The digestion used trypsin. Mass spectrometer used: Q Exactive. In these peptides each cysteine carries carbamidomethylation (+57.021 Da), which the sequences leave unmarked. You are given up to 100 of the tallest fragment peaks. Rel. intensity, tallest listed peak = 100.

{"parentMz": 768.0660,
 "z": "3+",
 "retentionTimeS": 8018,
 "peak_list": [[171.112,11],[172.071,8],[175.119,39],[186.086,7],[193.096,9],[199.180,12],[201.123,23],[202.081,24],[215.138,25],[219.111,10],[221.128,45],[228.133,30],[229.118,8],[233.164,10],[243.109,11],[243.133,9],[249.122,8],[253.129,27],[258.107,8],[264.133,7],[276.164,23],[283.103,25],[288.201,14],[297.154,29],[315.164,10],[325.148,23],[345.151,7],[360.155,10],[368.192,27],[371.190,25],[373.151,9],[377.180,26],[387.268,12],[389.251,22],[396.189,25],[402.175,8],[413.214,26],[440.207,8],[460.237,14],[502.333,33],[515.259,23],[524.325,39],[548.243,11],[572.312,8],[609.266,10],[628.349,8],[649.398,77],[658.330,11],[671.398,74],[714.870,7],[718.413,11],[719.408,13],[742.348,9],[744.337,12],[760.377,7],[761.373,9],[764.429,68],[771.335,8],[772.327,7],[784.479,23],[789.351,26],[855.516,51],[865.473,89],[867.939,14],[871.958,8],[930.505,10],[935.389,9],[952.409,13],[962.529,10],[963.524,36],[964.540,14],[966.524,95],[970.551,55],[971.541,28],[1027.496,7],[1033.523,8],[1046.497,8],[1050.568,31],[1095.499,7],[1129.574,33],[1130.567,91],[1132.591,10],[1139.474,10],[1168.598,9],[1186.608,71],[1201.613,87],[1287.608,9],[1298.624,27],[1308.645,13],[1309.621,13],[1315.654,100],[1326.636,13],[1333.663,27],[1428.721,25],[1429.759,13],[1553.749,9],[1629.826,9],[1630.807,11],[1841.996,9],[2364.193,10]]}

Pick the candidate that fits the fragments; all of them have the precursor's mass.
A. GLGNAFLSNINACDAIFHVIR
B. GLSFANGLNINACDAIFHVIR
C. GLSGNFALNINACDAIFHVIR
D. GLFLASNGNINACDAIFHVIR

A

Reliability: 0.99
Interpreted peaks: 175.119 y1 | 288.201 y2 | 387.268 y3 | 524.325 y4 | 671.398 y5 | 784.479 y6 | 855.516 y7 | 970.551 y8 | 1130.567 y9 | 1201.613 y10 | 1315.654 y11 | 658.330 y11++ | 1428.721 y12 | 714.870 y12++ | 1629.826 y14 | 871.958 y15++ | 171.112 b2 | 228.133 b3 | 413.214 b5 | 1298.624 y11-NH3 | 325.148 b4-NH3 | 396.189 b5-NH3 | 243.109 GNA internal | 297.154 LSN-H2O internal | 315.164 LSN internal
Looks chimeric with: IEQISPFPFDLVK/2 at m/z 766.92, with 243.133 b2 | 371.190 b3 | 718.413 y6 | 865.473 y7 | 962.529 y8